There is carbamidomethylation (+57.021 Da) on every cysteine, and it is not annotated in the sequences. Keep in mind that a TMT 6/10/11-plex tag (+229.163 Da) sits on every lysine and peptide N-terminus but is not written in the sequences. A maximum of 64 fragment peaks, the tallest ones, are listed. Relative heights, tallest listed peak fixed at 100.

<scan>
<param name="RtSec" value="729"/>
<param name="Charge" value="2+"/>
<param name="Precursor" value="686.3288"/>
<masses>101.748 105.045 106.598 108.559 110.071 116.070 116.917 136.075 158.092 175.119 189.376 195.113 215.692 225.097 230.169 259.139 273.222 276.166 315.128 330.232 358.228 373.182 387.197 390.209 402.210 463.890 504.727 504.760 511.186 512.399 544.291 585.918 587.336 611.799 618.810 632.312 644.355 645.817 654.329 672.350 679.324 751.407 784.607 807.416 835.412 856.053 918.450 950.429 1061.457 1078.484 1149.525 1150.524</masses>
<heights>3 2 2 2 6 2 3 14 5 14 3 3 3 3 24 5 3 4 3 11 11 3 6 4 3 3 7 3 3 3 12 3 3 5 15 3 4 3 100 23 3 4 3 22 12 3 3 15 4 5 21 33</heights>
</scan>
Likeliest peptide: QGEQYM(+15.99)NTR (confidence 0.99)
Modified residues: oxidation on M6
Chemical formula: C53[13C]4H91N16[15N]O20S
Monoisotopic mass: 1370.6452 Da
Precursor mass error: -1.5 ppm
Backbone bonds with an ion: 7 of 8
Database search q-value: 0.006
From protein: Inositol polyphosphate-5-phosphatase A (INPP5A, Q14642)
Protein's organism: Homo sapiens
Precursor neutral mass: 1370.643 Da
Order not shown by the fragments: G2-E3
Fragment assignments: 654.329 -> parent-CH4SO++, 230.169 -> cleaved tag, 672.350 -> b4, 807.416 -> a5, 950.429 -> y8-CH4SO, 175.119 -> y1, 136.075 -> imm. Y, 544.291 -> b3, 835.412 -> b5, 358.228 -> b1, 330.232 -> a1, 158.092 -> y1-NH3, 259.139 -> y2-NH3, 1078.484 -> b7-H2O, 644.355 -> a4, 276.166 -> y2, 390.209 -> y3, 918.450 -> b6-CH4SO, 315.128 -> int GEQ, 373.182 -> y3-NH3

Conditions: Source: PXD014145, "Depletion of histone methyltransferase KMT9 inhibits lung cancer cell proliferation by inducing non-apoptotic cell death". Source organism: Homo sapiens. The sample: strain: A549; material: cells; time: 3 days after transfection; medium: DMEM with 10% fetal calf serum; mixed conditions: siControl and siKMT9alpha knock-down, 4 replicates each. The protease here was trypsin. The spectra come from Q Exactive, and fragmentation was by HCD.